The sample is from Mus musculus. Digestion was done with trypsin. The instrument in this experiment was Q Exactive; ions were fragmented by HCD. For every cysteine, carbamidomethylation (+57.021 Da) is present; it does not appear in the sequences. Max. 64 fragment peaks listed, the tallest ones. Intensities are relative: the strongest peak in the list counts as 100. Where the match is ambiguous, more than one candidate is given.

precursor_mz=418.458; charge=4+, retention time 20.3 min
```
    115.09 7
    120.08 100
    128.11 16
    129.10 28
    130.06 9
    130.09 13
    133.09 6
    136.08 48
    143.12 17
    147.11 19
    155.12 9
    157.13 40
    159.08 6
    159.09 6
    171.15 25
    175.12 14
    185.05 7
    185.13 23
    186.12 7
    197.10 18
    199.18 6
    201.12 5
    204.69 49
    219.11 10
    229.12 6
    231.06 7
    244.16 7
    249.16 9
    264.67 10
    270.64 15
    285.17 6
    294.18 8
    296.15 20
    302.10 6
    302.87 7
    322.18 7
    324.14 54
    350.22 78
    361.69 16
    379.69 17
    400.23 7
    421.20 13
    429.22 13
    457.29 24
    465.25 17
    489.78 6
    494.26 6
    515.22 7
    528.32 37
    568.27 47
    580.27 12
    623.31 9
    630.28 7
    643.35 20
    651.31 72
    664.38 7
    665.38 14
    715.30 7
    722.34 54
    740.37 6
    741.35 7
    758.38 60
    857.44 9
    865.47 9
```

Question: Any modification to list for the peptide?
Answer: Yes, this peptide has oxidation on M5 and deamidation on N8.

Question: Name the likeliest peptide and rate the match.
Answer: HWPFM(ox)VVN(deam)DAGRPK (99%)

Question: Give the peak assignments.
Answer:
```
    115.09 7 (unknown)
    120.08 100 (immonium F)
    128.11 16 (unknown)
    129.10 28 (y(1)-H2O)
    130.06 9 (unknown)
    130.09 13 (y(1)-NH3)
    133.09 6 (unknown)
    136.08 48 (unknown)
    143.12 17 (unknown)
    147.11 19 (y(1))
    155.12 9 (unknown)
    157.13 40 (unknown)
    159.08 6 (unknown)
    159.09 6 (immonium W)
    171.15 25 (unknown)
    175.12 14 (unknown)
    185.05 7 (unknown)
    185.13 23 (unknown)
    186.12 7 (unknown)
    197.10 18 (unknown)
    199.18 6 (unknown)
    201.12 5 (unknown)
    204.69 49 (unknown)
    219.11 10 (unknown)
    229.12 6 (unknown)
    231.06 7 (internal-N(deam)D)
    244.16 7 (y(2))
    249.16 9 (unknown)
    264.67 10 (y(5)^2)
    270.64 15 (unknown)
    285.17 6 (internal-AGR)
    294.18 8 (unknown)
    296.15 20 (a(2))
    302.10 6 (internal-N(deam)DA)
    302.87 7 (unknown)
    322.18 7 (y(6)^2)
    324.14 54 (b(2))
    350.22 78 (unknown)
    361.69 16 (unknown)
    379.69 17 (y(7)^2)
    400.23 7 (unknown)
    421.20 13 (b(3))
    429.22 13 (y(8)^2)
    457.29 24 (y(4))
    465.25 17 (unknown)
    489.78 6 (unknown)
    494.26 6 (unknown)
    515.22 7 (unknown)
    528.32 37 (y(5))
    568.27 47 (b(4))
    580.27 12 (unknown)
    623.31 9 (unknown)
    630.28 7 (unknown)
    643.35 20 (y(6))
    651.31 72 (unknown)
    664.38 7 (unknown)
    665.38 14 (unknown)
    715.30 7 (b(5))
    722.34 54 (unknown)
    740.37 6 (y(7)-H2O)
    741.35 7 (y(7)-NH3)
    758.38 60 (y(7))
    857.44 9 (y(8))
    865.47 9 (unknown)
```

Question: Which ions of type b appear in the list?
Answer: b2, b3, b4 and b5.

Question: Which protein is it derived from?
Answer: Heat shock cognate 71 kDa protein (Hspa8, P63017), residues 89 to 102.

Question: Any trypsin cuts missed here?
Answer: It has none.